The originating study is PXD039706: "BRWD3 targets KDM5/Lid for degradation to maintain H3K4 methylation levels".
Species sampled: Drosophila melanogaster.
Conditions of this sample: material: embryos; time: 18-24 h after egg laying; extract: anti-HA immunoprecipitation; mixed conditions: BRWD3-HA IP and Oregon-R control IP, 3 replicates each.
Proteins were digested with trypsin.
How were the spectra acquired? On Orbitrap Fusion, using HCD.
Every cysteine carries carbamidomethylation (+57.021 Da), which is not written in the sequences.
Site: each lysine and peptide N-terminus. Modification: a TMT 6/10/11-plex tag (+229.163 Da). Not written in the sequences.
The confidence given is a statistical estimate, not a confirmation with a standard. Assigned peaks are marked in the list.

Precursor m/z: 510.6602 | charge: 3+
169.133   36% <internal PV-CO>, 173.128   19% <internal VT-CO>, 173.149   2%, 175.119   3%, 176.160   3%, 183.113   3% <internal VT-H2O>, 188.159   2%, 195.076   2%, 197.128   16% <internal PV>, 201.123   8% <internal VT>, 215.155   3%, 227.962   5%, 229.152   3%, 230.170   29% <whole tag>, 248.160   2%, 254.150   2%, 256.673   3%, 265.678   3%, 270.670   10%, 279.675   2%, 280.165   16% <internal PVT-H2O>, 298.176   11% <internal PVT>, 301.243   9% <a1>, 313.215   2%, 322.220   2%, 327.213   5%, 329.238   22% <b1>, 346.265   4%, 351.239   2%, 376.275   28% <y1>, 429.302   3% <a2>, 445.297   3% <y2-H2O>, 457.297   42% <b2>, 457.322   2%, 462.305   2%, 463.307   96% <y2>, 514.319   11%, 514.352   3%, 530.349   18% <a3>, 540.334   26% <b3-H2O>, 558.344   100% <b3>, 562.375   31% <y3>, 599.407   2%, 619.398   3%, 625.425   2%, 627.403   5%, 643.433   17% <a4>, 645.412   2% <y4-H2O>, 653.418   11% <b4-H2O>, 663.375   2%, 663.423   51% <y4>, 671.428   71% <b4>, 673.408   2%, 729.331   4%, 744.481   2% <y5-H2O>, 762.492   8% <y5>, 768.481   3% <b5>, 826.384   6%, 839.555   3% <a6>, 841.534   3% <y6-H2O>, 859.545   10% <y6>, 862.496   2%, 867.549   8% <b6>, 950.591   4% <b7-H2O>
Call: VQTLPVTVSK (confidence 0.99)
Monoisotopic mass: 1528.9594 Da
Precursor mass error: -0.4 ppm
Intensity explained: 87%
Backbone bonds with an ion: 9 of 9
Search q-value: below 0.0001
Protein: LP10131p (Dmel\CG12009, Q9VZR6)